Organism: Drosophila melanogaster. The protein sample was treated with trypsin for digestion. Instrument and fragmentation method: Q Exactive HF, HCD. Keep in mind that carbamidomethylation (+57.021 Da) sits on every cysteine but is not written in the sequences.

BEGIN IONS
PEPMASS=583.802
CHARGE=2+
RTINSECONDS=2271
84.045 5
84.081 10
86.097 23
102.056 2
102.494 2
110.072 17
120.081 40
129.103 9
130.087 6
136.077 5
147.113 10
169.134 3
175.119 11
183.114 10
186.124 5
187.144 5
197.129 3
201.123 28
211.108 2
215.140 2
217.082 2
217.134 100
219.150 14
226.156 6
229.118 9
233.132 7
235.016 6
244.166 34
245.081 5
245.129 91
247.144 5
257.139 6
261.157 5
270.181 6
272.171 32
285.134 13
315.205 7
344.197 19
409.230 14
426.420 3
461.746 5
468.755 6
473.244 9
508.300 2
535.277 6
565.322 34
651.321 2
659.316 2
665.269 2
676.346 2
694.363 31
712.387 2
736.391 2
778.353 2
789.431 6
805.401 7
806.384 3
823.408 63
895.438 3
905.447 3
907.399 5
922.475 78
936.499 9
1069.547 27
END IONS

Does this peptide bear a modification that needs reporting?
No modification to report.

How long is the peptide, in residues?
The peptide is 10 residues long.

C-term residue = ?
R, arginine.

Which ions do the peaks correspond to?
y1 175.12, y2 272.17, y3 409.23, y4 508.30, y5 565.32, y6 694.36, y7 823.41, y8 922.48, y8²⁺ 461.75, y9 1069.55, y9²⁺ 535.28, b2 245.13, b3 344.20, b4 473.24, b8 895.44, y6-H2O 676.35, y7-H2O 805.40, y7-NH3 806.38, y8-NH3 905.45, a2 217.13, int. VE-CO 201.12, int. VE-H2O 211.11, int. FV-CO 219.15, int. VE 229.12, int. FV 247.14, imm. E-H2O 84.05, imm. E 102.06, imm. H 110.07, imm. F 120.08

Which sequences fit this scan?
PFVEEGVHPR (0.99)

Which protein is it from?
T-complex protein 1 subunit eta (CCT7, Q9VHL2), residues 109 to 118.

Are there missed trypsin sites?
There are none.

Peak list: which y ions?
y1, y2, y3, y4, y5, y6, y7, y8 and y9.

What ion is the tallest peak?
m/z 217.134 represents a2, namely the first 2 residues (PF), charge 1+, minus CO.